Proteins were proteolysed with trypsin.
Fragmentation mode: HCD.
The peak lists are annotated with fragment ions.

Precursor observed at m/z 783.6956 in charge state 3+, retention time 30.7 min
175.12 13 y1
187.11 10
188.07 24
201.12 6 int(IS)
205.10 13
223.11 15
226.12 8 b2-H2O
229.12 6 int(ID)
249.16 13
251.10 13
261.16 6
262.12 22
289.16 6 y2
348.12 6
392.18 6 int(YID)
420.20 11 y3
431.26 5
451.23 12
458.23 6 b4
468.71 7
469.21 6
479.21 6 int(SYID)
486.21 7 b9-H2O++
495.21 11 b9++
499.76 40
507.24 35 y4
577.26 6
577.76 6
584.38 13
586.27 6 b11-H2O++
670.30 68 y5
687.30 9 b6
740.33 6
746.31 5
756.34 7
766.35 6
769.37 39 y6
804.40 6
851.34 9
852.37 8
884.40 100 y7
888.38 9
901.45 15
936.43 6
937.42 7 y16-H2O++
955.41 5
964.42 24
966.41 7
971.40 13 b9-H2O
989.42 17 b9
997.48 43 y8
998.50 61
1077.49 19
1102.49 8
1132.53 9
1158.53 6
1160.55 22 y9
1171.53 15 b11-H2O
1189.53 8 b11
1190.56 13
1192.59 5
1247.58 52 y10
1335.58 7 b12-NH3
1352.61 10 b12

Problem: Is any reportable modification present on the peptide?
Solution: No, there is none to report.

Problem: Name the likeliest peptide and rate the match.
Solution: DKDVNDSNTISYIDVYSMNR (very high, 99%)
Probably mixed in: YSAYHDNIILC(+57.02)PPC(+57.02)NVGNIK (3+, m/z 783.38): b2 251.10, y4 431.26, y7 804.40, b7 851.34, y8 901.45, b8 964.42